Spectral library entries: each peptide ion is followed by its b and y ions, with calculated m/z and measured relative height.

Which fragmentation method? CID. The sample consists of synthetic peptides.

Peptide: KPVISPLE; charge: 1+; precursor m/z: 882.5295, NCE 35
- 325.223 10 (b(3)+)
- 358.197 34 (y(3)+)
- 438.307 41 (b(4)+)
- 445.229 21 (y(4)+)
- 525.340 100 (b(5)+)
- 558.313 6 (y(5)+)
- 622.392 6 (b(6)+)
- 657.382 6 (y(6)+)
- 735.476 53 (b(7)+)
- 754.435 24 (y(7)+)

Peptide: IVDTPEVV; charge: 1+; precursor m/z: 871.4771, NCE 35
- 328.187 1 (b(3)+)
- 429.234 8 (b(4)+)
- 443.250 68 (y(4)+)
- 544.298 7 (y(5)+)
- 655.330 19 (b(6)+)
- 659.325 7 (y(6)+)
- 754.398 100 (b(7)+)
- 758.393 4 (y(7)+)

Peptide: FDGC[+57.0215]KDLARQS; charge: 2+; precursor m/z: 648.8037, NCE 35
- 263.103 6 (b(2)+)
- 320.124 5 (b(3)+)
- 345.182 1 (y(6)++)
- 362.142 1 (b(6)++)
- 390.210 8 (y(3)+)
- 409.230 6 (y(7)++)
- 454.203 1 (b(8)++)
- 461.247 24 (y(4)+)
- 480.155 5 (b(4)+)
- 489.245 11 (y(8)++)
- 517.756 100 (y(9)++)
- 574.331 38 (y(5)+)
- 575.269 20 (y(10)++)
- 596.282 3 (b(10)++)
- 608.250 3 (b(5)+)
- 689.358 47 (y(6)+)
- 723.277 12 (b(6)+)
- 817.453 19 (y(7)+)
- 836.361 6 (b(7)+)
- 907.398 6 (b(8)+)
- 1034.505 3 (y(9)+)

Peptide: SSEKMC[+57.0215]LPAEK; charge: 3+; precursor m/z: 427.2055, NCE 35
- 147.113 7 (y(1)+)
- 175.071 11 (b(2)+)
- 222.626 13 (y(4)++)
- 276.155 1 (y(2)+)
- 279.168 1 (y(5)++)
- 347.193 4 (y(3)+)
- 359.184 5 (y(6)++)
- 362.144 9 (b(6)++)
- 418.686 19 (b(7)++)
- 444.245 73 (y(4)+)
- 488.751 8 (y(8)++)
- 502.731 1 (b(9)++)
- 553.273 100 (y(9)++)
- 557.329 6 (y(5)+)
- 567.252 1 (b(10)++)
- 596.789 27 (y(10)++)
- 717.360 2 (y(6)+)
- 723.280 12 (b(6)+)
- 836.364 4 (b(7)+)
- 848.400 2 (y(7)+)

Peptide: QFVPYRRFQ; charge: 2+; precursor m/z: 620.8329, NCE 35
- 276.134 10 (b(2)+)
- 294.145 4 (y(2)+)
- 303.677 2 (y(4)++)
- 375.203 18 (b(3)+)
- 433.735 14 (y(6)++)
- 450.246 8 (y(3)+)
- 472.255 3 (b(4)+)
- 474.264 38 (b(7)++)
- 483.269 16 (y(7)++)
- 547.798 33 (b(8)++)
- 556.804 100 (y(8)++)
- 606.347 6 (y(4)+)
- 769.410 2 (y(5)+)
- 791.420 3 (b(6)+)
- 866.463 14 (y(6)+)
- 947.521 2 (b(7)+)
- 965.532 2 (y(7)+)
- 1094.589 5 (b(8)+)

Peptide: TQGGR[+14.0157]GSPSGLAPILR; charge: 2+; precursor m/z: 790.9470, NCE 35
- 230.114 1 (b(2)+)
- 287.135 3 (b(3)+)
- 288.203 3 (y(2)+)
- 344.156 5 (b(4)+)
- 378.193 2 (b(8)++)
- 401.287 2 (y(3)+)
- 413.761 2 (y(8)++)
- 421.709 2 (b(9)++)
- 462.287 6 (y(9)++)
- 498.340 36 (y(4)+)
- 505.803 3 (y(10)++)
- 506.762 3 (b(11)++)
- 514.273 13 (b(5)+)
- 534.314 3 (y(11)++)
- 542.281 5 (b(12)++)
- 569.377 22 (y(5)+)
- 571.295 3 (b(6)+)
- 590.807 7 (b(13)++)
- 619.372 4 (y(12)++)
- 647.883 8 (y(13)++)
- 658.327 12 (b(7)+)
- 676.394 19 (y(14)++)
- 682.461 17 (y(6)+)
- 703.891 3 (b(15)++)
- 739.482 14 (y(7)+)
- 740.423 11 (y(15)++)
- 755.379 10 (b(8)+)
- 826.515 8 (y(8)+)
- 842.411 4 (b(9)+)
- 899.433 5 (b(10)+)
- 923.567 75 (y(9)+)
- 1010.599 25 (y(10)+)
- 1012.517 19 (b(11)+)
- 1067.621 100 (y(11)+)
- 1083.554 84 (b(12)+)
- 1180.607 4 (b(13)+)
- 1237.738 1 (y(12)+)
- 1293.691 14 (b(14)+)
- 1294.759 4 (y(13)+)
- 1406.775 41 (b(15)+)